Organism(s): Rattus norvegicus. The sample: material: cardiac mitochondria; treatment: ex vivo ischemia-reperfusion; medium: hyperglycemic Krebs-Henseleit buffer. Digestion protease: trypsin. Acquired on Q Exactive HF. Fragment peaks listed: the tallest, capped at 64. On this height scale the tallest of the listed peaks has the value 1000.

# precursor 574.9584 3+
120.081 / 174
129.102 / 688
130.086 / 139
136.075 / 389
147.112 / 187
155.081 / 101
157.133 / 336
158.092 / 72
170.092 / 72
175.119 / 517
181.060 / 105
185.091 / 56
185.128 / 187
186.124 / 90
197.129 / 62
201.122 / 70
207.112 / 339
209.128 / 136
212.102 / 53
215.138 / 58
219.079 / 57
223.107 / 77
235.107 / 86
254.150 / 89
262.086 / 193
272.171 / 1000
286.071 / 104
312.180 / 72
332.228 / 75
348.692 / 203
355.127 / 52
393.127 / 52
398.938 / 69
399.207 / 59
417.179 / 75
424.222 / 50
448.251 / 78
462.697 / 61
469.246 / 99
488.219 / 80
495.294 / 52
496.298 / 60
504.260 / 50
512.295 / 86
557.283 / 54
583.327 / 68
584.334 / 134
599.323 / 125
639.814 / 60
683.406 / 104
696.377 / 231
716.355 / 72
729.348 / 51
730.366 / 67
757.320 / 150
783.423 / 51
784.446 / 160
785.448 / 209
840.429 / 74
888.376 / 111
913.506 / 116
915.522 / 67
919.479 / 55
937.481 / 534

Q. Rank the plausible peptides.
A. AINPTM[Oxidation]AAPGSPSLSHR [secure, 99%]

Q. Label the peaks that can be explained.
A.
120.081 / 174 [?]
129.102 / 688 [?]
130.086 / 139 [?]
136.075 / 389 [?]
147.112 / 187 [?]
155.081 / 101 [?]
157.133 / 336 [a2]
158.092 / 72 [y1-NH3]
170.092 / 72 [?]
175.119 / 517 [y1]
181.060 / 105 [?]
185.091 / 56 [?]
185.128 / 187 [b2]
186.124 / 90 [?]
197.129 / 62 [?]
201.122 / 70 [?]
207.112 / 339 [?]
209.128 / 136 [?]
212.102 / 53 [?]
215.138 / 58 [?]
219.079 / 57 [?]
223.107 / 77 [?]
235.107 / 86 [?]
254.150 / 89 [?]
262.086 / 193 [?]
272.171 / 1000 [?]
286.071 / 104 [?]
312.180 / 72 [y2]
332.228 / 75 [?]
348.692 / 203 [y6++]
355.127 / 52 [?]
393.127 / 52 [?]
398.938 / 69 [?]
399.207 / 59 [y3]
417.179 / 75 [int PTM[Oxidation]A]
424.222 / 50 [?]
448.251 / 78 [?]
462.697 / 61 [?]
469.246 / 99 [y9++]
488.219 / 80 [int PTM[Oxidation]AA]
495.294 / 52 [?]
496.298 / 60 [?]
504.260 / 50 [?]
512.295 / 86 [y4]
557.283 / 54 [?]
583.327 / 68 [?]
584.334 / 134 [?]
599.323 / 125 [y5]
639.814 / 60 [?]
683.406 / 104 [?]
696.377 / 231 [y6]
716.355 / 72 [?]
729.348 / 51 [?]
730.366 / 67 [?]
757.320 / 150 [?]
783.423 / 51 [?]
784.446 / 160 [?]
785.448 / 209 [?]
840.429 / 74 [y8]
888.376 / 111 [?]
913.506 / 116 [?]
915.522 / 67 [?]
919.479 / 55 [y9-H2O]
937.481 / 534 [y9]

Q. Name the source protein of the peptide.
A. Tensin 1 (Tns1, A0A8I6A656), residues 1379 to 1395 (not unique: other genes encoding it, 1).

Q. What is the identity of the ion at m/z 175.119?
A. Identity of m/z 175.119: y1 - the last residue (R), charge 1+.

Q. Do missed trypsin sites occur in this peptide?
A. The peptide contains none.